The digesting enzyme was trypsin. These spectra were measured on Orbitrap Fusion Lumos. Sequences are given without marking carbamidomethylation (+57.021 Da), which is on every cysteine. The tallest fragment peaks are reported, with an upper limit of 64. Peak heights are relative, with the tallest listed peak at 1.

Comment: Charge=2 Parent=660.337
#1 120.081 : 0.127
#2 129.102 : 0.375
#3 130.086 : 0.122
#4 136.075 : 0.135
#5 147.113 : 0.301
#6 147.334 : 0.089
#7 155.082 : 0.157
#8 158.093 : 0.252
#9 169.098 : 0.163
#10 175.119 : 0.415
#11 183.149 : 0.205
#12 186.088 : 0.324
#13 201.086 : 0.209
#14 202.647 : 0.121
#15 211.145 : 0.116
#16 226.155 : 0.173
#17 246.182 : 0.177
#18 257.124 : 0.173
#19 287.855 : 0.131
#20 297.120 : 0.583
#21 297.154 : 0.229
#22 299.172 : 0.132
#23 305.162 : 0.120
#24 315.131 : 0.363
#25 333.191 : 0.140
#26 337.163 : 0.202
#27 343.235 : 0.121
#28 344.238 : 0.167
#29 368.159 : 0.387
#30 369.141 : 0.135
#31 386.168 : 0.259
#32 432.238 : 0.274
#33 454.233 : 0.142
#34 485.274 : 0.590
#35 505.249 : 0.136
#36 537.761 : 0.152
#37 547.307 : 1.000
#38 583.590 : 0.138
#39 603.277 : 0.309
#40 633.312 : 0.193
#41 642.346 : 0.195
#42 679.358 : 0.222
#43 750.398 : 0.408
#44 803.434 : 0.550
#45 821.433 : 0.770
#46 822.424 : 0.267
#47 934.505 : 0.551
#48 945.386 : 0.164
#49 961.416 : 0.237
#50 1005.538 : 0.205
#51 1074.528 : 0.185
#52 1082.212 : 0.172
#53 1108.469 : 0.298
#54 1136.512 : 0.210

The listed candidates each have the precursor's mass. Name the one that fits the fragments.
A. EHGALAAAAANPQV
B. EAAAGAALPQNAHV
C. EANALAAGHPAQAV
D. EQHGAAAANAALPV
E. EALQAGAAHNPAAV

(C)
b and y ion matches: 2 for A, 1 for B, 9 for C, 0 for D and 3 for E.

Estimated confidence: 0.99
What each peak is: 485.274 y5, 679.358 y7, 750.398 y8, 821.433 y9, 934.505 y10, 1005.538 y11, 201.086 b2, 315.131 b3, 386.168 b4, 299.172 y3-H2O, 297.120 b3-H2O, 368.159 b4-H2O, 369.141 b4-NH3, 257.124 internal ANA, 337.163 internal AAGH